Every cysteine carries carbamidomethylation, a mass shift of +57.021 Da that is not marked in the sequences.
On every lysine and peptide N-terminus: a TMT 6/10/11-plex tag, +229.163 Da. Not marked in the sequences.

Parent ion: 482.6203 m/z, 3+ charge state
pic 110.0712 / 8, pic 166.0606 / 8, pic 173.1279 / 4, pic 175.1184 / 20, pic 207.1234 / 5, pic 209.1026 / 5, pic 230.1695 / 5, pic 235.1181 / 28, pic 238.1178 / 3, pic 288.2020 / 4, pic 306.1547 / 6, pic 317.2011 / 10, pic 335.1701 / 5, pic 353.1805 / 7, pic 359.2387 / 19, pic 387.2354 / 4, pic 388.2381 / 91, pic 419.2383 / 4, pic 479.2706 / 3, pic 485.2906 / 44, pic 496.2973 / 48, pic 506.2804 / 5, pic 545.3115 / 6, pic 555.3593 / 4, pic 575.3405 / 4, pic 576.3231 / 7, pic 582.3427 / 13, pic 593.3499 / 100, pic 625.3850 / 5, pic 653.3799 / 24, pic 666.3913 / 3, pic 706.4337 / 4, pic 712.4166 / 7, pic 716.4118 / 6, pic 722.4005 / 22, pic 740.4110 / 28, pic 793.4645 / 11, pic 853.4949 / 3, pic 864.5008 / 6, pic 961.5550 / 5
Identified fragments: [(175.1184, "y1 +R"), (288.2020, "y2 +L"), (359.2387, "y3 +A"), (496.2973, "y4 +H"), (593.3499, "y5 +P"), (706.4337, "y6 +L"), (793.4645, "y7 +S"), (864.5008, "y8 +A"), (961.5550, "y9 +P"), (317.2011, "b1 +S"), (388.2381, "b2 +A"), (485.2906, "b3 +P"), (582.3427, "b4 +P"), (653.3799, "b5 +A"), (740.4110, "b6 +S"), (853.4949, "b7 +L"), (479.2706, "y4-NH3"), (576.3231, "y5-NH3"), (722.4005, "b6-H2O"), (625.3850, "a5"), (712.4166, "a6"), (207.1234, "int(PH-CO)"), (209.1026, "int(HA)"), (235.1181, "int(PH)"), (306.1547, "int(PHA)"), (353.1805, "int(PPAS)"), (419.2383, "int(LPHA)"), (110.0712, "H immonium"), (230.1695, "whole tag")]
Match: SAPPASLPHALR
ID confidence: confident
Molecular formula: C62[13C]4H109N18[15N]O17; Bond coverage: 11 of 11; Protein's organism: Nematostella vectensis; Observed mass: 1444.839 Da; Residues whose order the peaks leave open: none

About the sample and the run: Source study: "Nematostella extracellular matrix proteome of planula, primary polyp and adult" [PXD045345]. The sample material stems from Nematostella vectensis. The sample: material: decellularized mesoglea (extracellular matrix). The protein sample was treated with trypsin for digestion. The instrument in this experiment was Q Exactive.